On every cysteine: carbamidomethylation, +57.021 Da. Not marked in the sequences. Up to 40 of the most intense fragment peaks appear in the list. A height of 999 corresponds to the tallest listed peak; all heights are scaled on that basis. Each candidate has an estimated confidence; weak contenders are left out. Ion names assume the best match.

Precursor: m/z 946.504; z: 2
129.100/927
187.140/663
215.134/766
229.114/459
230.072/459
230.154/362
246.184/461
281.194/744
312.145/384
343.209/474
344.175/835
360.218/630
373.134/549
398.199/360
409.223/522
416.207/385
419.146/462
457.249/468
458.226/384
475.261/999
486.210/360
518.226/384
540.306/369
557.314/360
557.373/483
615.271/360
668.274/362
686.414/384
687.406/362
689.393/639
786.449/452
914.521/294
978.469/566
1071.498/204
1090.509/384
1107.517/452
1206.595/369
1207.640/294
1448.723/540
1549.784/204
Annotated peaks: 246.184 y2 +VK; 360.218 y3 +N; 475.261 y4 +D; 689.393 y6 +TI; 978.469 y9 +SSD; 1107.517 y10 +E; 1206.595 y11 +V; 1448.723 y13 +LE; 1549.784 y14 +T; 230.154 b2 +KT; 557.373 b5 +ITL; 686.414 b6 +E; 914.521 b8 +VE; 457.249 y4-H2O; 458.226 y4-NH3; 1090.509 y10-NH3; 419.146 int(ESSD)
Sequence: KTITLEVESSDTIDNVK (almost certain, 99%)
Elemental formula: C80H138N20O32; Intensity explained: 42%; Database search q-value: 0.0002

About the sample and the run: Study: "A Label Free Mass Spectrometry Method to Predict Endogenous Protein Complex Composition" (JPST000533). The sample under study is from Arabidopsis thaliana. enzyme=trypsin.